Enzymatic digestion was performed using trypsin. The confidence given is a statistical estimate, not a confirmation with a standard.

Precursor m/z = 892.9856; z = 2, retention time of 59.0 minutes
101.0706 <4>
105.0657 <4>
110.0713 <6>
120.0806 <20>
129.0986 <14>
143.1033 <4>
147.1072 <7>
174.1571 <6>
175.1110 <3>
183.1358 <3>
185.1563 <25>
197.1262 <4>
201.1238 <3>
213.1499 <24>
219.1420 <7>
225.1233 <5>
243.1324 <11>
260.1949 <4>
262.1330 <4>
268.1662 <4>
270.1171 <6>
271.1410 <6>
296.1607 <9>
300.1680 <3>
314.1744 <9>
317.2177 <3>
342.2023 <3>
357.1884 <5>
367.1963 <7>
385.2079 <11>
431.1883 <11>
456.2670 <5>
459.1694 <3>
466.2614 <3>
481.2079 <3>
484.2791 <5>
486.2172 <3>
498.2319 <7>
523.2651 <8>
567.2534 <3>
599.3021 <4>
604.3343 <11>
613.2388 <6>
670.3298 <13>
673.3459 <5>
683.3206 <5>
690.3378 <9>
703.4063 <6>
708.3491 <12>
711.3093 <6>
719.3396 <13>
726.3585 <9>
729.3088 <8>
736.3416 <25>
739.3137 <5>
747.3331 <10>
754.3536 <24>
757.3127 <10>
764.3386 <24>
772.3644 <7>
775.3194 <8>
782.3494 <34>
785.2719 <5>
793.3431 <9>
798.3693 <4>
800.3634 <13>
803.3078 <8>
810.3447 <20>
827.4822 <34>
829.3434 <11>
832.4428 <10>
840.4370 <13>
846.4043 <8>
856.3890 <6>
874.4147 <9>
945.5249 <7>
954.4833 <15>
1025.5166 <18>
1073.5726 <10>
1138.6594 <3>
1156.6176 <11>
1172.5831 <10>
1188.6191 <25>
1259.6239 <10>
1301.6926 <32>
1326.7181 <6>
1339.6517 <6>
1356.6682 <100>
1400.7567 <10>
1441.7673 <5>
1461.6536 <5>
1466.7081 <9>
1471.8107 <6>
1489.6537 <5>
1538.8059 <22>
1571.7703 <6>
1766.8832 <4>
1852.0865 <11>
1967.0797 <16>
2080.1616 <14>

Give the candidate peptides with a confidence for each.
* ELAAVLDQLEVSQEIK	99%

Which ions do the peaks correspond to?
- 260.19: y2 +IK
- 604.33: y5 +SQE
- 703.41: y6 +V
- 832.44: y7 +E
- 945.52: y8 +L
- 1073.57: y9 +Q
- 1188.62: y10 +D
- 1301.69: y11 +L
- 1400.76: y12 +V
- 1471.81: y13 +A
- 243.13: b2 +EL
- 314.17: b3 +A
- 385.21: b4 +A
- 484.28: b5 +V
- 840.44: b8 +LDQ
- 225.12: b2-H2O
- 296.16: b3-H2O
- 367.20: b4-H2O
- 466.26: b5-H2O
- 101.07: imm Q